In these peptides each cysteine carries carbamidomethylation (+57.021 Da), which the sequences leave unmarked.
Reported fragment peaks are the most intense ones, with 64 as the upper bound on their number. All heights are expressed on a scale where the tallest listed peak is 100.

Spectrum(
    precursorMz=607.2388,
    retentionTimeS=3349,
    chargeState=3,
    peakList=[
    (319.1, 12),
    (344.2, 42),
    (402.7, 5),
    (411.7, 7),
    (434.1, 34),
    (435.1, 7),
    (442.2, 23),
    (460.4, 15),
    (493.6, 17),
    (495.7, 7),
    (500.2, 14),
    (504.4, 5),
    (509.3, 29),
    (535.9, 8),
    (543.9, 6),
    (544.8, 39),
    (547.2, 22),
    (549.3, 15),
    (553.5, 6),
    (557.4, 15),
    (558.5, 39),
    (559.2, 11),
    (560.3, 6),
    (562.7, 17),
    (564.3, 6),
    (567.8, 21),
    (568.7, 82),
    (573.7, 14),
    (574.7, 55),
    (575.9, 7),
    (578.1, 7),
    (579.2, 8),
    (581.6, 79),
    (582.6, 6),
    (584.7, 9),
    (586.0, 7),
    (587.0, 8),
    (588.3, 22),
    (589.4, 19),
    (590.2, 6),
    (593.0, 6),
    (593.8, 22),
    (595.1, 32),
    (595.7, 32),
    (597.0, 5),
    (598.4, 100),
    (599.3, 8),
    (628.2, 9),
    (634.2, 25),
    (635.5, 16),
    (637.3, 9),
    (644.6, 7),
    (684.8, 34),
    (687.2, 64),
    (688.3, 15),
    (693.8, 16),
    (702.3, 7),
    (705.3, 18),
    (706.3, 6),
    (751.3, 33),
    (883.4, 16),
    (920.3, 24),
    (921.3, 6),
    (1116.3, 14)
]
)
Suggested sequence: S(ph)RTASLT(ph)S(ph)AASIDGSR
Assignment confidence: less likely
Also possible: SRT(ph)ASLT(ph)S(ph)AASIDGSR [less likely]; S(ph)RTAS(ph)LTS(ph)AASIDGSR [less likely]; SRTAS(ph)LT(ph)S(ph)AASIDGSR [less likely]
Same sequence; the site is what is uncertain.
Peak annotations (top candidate):
* 598.4 = b6-H3PO4+
* 574.7 = precursor-H3PO4+++
* 544.8 = b10-H3PO4++
* 558.5 = b9++
* 434.1 = y4+
* 684.8 = b12-H2O++
* 751.3 = b13++
* 509.3 = b9-H3PO4++
* 634.2 = y6+
* 593.8 = b10++
* 547.2 = y5+
* 588.3 = b11-H3PO4++
* 705.3 = y7+
* 562.7 = y10++
* 693.8 = b12++
* 549.3 = b9-H2O++
* 319.1 = y3+
* 628.2 = b11-H2O++
* 637.3 = b11++
* 584.7 = b10-H2O++
* 599.3 = b6-H3PO4+ iso1
* 702.3 = b13-H3PO4++
* 644.6 = b12-H3PO4++
* 435.1 = y4+ iso1
* 706.3 = y7+ iso1

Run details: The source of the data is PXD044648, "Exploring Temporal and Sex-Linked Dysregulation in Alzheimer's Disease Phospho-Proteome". organism=Mus musculus. Sample details: material: hippocampus; time: 9 months of age; extract: TiO2-enriched phosphopeptides. Protease for the digest: trypsin. Instrument = LTQ Orbitrap Elite; fragmentation = CID. Low-resolution MS/MS; allow 0.5 m/z on fragment masses.